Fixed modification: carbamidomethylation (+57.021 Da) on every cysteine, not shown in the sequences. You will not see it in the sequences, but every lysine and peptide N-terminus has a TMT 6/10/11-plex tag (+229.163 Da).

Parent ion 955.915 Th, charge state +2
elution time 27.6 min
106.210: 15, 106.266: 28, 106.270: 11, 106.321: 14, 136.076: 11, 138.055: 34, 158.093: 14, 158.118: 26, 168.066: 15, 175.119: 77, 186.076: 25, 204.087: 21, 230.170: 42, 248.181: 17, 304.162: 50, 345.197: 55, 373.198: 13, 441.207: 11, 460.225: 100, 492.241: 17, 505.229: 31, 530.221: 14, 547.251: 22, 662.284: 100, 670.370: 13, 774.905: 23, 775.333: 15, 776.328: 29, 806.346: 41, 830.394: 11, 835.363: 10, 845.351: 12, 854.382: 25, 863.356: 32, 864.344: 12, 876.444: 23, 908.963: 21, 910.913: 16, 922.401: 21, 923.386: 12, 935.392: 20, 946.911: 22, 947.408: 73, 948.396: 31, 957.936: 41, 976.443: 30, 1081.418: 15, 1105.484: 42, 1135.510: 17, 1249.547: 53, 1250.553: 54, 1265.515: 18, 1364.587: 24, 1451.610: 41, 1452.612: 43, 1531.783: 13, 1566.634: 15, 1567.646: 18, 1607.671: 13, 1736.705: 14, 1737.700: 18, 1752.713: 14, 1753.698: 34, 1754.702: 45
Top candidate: DDSDNSIECVNEER (firm)
Modifications: only the fixed ones
Chemical formula: C71[13C]4H120N21[15N]O34S
Explained intensity: 62%
Cleavages seen: 12 of 13
Protein match: Integrin alpha-11 (Itga11, P61622)
Organism: Mus musculus
Precursor neutral mass: 1909.815 Da
Stretches of unproven order: N11-E12
Interpreted peaks: [(158.09, "y(1)-NH3"), (175.12, "y(1)"), (230.17, "tag ion"), (304.16, "y(2)"), (345.20, "b(1)"), (460.23, "b(2)"), (530.22, "y(4)-NH3"), (547.25, "b(3)"), (662.28, "b(4)"), (776.33, "b(5)"), (806.35, "y(6)"), (835.36, "a(6)"), (845.35, "b(6)-H2O"), (863.36, "b(6)"), (935.39, "y(7)"), (946.91, "precursor-H2O(2+)"), (947.41, "precursor-NH3(2+)"), (976.44, "b(7)"), (1105.48, "b(8)"), (1135.51, "y(9)"), (1249.55, "y(10)"), (1250.55, "y(10) iso1"), (1265.52, "b(9)"), (1364.59, "b(10)"), (1451.61, "y(12)"), (1452.61, "y(12) iso1"), (1566.63, "y(13)"), (1567.65, "y(13) iso1"), (1607.67, "b(12)"), (1736.71, "b(13)"), (1737.70, "b(13) iso1")]

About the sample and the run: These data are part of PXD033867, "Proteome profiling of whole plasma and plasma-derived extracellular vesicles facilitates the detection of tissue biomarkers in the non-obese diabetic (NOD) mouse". organism=Mus musculus. Plasma from pre-diabetic NOD mice (a type 1 diabetes model) was profiled as whole depleted plasma and as plasma-derived extracellular vesicle fractions. The aim was to test whether parallel analysis increases proteome depth and helps find tissue-enriched proteins. Recorded for this sample: strain: NOD; fraction: HiRIEF fraction 01. The proteins were cleaved with trypsin. Which instrument and fragmentation? Q Exactive HF and HCD.